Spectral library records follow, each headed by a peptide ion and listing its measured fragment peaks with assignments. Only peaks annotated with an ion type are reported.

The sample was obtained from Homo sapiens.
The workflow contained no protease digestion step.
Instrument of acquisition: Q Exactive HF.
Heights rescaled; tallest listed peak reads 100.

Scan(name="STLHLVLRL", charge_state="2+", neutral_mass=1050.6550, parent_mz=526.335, Mz=np.array([86.0970,110.0720,132.1020,161.0920,189.0870,223.1560,251.1500,284.1610,288.2040,375.7520,401.2880,411.2350,432.2950,439.2310,500.3550,613.4400,750.4990,863.5810]), intensity=np.array([98,55,17,11,12,9,19,13,8,9,9,10,6,17,61,100,65,11]), annotation=["L/I immonium","H immonium","y1","a2","b2","int(LH-CO)","int(LH)","b3-H2O","y2","y6^2","y3","a4","y7^2","b4","y4","y5","y6","y7"])
Probability correct: 0.99